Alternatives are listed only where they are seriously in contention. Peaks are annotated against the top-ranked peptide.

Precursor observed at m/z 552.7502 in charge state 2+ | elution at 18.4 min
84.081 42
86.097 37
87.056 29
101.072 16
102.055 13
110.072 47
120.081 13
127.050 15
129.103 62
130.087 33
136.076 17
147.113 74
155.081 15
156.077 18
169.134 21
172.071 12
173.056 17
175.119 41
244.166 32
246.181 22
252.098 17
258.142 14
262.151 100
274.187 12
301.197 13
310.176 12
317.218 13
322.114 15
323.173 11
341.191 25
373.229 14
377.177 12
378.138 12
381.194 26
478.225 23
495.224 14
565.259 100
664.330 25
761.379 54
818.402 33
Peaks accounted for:
565.259 → y5+
262.151 → y2+
761.379 → y7+
175.119 → y1+
818.402 → y8+
87.056 → Imm-N
381.194 → y7++
664.330 → y6+
478.225 → y4+
173.056 → b2+
377.177 → y3+
Putative peptide: GDNGPVSTDSR
Estimated probability: 0.99
Other possibilities: n/a
PTMs: none | Precursor error: +1.4 ppm | Source protein: Peptidase S26 domain-containing protein (immp-1, Q9XVD2) | Protein positions: 113-123 | Precursor neutral mass: 1103.486 Da

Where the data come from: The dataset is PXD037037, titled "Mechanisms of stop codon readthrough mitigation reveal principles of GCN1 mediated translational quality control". Species listed for the study: Caenorhabditis elegans and Homo sapiens. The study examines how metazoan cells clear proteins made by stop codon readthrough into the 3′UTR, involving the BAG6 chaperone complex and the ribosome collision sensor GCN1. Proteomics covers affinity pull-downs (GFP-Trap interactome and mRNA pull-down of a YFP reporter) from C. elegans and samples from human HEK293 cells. Digest: trypsin. Fragment spectra were generated by HCD and measured on Q Exactive HF.